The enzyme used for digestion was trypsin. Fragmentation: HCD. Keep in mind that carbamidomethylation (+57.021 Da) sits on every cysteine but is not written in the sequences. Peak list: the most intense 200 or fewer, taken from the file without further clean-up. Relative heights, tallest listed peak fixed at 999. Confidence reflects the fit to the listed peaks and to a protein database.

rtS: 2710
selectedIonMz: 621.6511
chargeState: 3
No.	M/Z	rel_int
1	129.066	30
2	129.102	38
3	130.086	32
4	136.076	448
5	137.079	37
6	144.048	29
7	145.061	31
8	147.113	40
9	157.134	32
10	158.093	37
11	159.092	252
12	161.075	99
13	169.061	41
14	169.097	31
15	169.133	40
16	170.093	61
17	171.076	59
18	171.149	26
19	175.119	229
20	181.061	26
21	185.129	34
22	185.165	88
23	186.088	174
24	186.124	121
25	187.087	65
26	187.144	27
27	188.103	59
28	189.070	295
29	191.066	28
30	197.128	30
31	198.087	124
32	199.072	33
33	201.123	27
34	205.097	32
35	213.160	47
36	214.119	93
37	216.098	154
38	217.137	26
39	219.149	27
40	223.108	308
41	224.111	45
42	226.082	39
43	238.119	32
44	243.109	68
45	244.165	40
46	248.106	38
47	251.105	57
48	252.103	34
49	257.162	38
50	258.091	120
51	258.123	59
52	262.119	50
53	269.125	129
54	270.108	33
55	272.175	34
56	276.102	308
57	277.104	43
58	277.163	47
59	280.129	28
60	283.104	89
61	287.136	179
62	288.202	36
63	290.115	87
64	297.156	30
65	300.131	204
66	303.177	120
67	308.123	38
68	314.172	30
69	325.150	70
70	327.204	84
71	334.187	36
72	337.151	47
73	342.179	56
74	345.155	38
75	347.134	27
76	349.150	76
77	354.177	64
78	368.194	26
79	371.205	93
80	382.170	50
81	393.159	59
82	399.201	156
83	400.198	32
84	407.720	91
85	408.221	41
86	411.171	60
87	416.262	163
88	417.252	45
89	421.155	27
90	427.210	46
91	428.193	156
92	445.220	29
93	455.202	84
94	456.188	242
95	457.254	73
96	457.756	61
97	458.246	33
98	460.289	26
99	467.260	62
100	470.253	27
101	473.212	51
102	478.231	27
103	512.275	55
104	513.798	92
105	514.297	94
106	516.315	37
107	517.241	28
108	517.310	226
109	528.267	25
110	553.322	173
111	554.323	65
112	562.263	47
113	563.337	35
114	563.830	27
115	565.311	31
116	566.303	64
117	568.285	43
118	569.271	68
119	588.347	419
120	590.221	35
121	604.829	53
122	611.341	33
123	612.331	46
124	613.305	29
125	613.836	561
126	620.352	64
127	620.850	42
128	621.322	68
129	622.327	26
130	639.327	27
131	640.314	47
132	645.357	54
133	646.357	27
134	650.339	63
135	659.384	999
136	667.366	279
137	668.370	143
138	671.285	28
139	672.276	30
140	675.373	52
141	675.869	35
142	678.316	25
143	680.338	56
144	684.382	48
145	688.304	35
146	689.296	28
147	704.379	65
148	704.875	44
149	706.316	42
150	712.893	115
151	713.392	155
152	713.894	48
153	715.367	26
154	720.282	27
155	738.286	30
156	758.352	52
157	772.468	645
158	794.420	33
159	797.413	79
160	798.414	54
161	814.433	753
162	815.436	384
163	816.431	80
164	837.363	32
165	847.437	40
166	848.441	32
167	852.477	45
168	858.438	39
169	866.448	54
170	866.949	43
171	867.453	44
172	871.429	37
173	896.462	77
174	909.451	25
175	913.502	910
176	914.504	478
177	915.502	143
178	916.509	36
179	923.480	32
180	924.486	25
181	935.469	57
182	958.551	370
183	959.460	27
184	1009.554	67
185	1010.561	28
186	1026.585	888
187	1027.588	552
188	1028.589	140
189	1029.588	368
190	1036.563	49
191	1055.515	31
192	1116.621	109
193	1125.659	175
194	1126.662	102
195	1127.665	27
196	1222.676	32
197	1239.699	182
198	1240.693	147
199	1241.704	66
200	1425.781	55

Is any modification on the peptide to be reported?
None to report.

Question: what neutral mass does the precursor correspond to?
1861.931 Da. Working: subtract the proton mass 1.00728 from the m/z, then multiply by 3.

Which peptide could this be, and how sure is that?
MGSYGQNVIVFNHLQR
Match confidence: 99%

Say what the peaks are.
136.08 is imm Y | 137.08 is imm Y iso1 | 145.06 is internal GS | 158.09 is y1-17 | 161.08 is a2 | 175.12 is y1 | 185.17 is internal VI-28 | 186.09 is internal GQ | 186.12 is internal NV-28 | 189.07 is b2 | 213.16 is internal VI | 214.12 is internal NV | 223.11 is internal SY-28 | 224.11 is internal SY-28 iso1 | 243.11 is internal QN | 248.11 is a3 | 251.11 is internal SY | 258.09 is b3-18 | 262.12 is internal FN | 276.10 is b3 | 277.10 is b3 iso1 | 277.16 is y4^2 | 290.12 is internal GSY-18 | 300.13 is internal GQN | 303.18 is y2 | 308.12 is internal GSY | 327.20 is internal NVI | 334.19 is y5^2 | 342.18 is internal QNV | 349.15 is internal YGQ | 399.20 is internal GQNV | 407.72 is y6^2 | 408.22 is y6^2 iso1 | 416.26 is y3 | 421.16 is b4-18 | 457.25 is y7^2 | 457.76 is y7^2 iso1 | 513.80 is y8^2 | 514.30 is y8^2 iso1 | 553.32 is y4 | 554.32 is y4 iso1 | 650.34 is y5-17 | 667.37 is y5 | 668.37 is y5 iso1 | 684.38 is y11^2 | 704.38 is y12-17^2 | 704.88 is y12-17^2 iso1 | 712.89 is y12^2 | 713.39 is y12^2 iso1 | 713.89 is y12^2 iso2 | 720.28 is b7-18 | 738.29 is b7 | 794.42 is y13^2 | 797.41 is y6-17 | 798.41 is y6-17 iso1 | 814.43 is y6 | 815.44 is y6 iso1 | 837.36 is b8 | 866.45 is y15^2 | 866.95 is y15^2 iso1 | 867.45 is y15^2 iso2 | 913.50 is y7 | 914.50 is y7 iso1 | 915.50 is y7 iso2 | 916.51 is y7 iso3 | 1009.55 is y8-17 | 1010.56 is y8-17 iso1 | 1026.59 is y8 | 1027.59 is y8 iso1 | 1028.59 is y8 iso2 | 1125.66 is y9 | 1126.66 is y9 iso1 | 1127.67 is y9 iso2 | 1222.68 is y10-17 | 1239.70 is y10 | 1240.69 is y10 iso1 | 1241.70 is y10 iso2